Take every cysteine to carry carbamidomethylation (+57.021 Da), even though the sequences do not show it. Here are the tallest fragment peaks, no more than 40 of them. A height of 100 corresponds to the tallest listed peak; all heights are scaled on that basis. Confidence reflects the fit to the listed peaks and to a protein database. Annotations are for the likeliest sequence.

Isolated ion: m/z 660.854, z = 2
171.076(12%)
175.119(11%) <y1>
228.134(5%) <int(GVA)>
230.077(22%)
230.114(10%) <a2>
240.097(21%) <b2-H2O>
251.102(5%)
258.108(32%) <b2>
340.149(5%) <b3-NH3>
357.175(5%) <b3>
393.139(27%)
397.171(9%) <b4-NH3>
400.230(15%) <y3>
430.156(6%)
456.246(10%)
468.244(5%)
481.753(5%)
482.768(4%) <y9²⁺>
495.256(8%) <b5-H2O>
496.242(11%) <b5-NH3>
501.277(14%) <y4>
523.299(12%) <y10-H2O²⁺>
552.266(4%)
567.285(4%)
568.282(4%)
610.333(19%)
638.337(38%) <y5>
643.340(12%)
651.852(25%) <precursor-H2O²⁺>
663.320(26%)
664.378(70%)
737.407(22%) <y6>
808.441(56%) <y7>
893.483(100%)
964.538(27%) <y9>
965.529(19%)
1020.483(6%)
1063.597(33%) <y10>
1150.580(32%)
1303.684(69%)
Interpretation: QEVGVAVHTPQR 99%
Chemical formula: C56H93N19O18
Monoisotopic mass: 1319.6946 Da
Matched intensity: 44%
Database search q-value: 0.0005
Measured neutral mass: 1319.693 Da

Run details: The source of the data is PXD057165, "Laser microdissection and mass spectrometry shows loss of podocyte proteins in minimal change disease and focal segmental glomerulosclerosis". Taxonomy: Homo sapiens. The protease used was trypsin. Instrument | Q Exactive.